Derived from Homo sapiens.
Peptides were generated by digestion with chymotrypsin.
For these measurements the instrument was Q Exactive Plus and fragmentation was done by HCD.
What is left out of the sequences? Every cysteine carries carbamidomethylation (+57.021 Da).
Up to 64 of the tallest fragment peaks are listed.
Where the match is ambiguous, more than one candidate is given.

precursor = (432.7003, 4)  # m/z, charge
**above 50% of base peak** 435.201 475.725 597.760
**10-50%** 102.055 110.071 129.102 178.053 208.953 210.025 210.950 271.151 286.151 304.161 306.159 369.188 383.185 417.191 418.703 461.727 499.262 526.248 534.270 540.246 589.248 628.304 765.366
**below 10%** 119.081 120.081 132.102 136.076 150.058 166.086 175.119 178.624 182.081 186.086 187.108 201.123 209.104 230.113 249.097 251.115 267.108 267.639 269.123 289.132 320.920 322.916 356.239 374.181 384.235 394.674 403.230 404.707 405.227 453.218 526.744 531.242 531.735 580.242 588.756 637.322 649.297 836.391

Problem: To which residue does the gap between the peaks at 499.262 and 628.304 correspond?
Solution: A residue mass of 129.043, that of glutamate (E), matches the observed gap of 129.042.

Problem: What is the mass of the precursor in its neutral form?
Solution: Multiplying (m/z − 1.00728) by 4 gives a neutral mass of 1726.772 Da.

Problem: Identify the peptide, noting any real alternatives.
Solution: RNIDEHANEDVERM, probability 0.99

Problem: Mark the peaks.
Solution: y3 at 435.20 | b8^2 at 475.73 | b10^2 at 597.76 | b6^2 at 383.19 | y4 at 534.27 | b9^2 at 540.25 | Imm-H at 110.07 | y2 at 306.16 | b5 at 628.30 | b7^2 at 418.70 | b4 at 499.26 | y3-H2O at 417.19 | b2 at 271.15 | b10-NH3^2 at 589.25 | Imm-E at 102.06 | b6 at 765.37 | int. ER at 286.15 | b9-NH3^2 at 531.74 | y5 at 649.30 | y2-NH3 at 289.13 | int. EH at 267.11 | b3 at 384.24 | y4^2 at 267.64 | b10-H2O^2 at 588.76 | y1 at 150.06 | b6-H2O^2 at 374.18 | a3 at 356.24 | int. AN at 186.09 | int. EH-H2O at 249.10 | b9-H2O^2 at 531.24 | int. HA at 209.10

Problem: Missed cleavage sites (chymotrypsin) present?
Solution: Zero missed sites.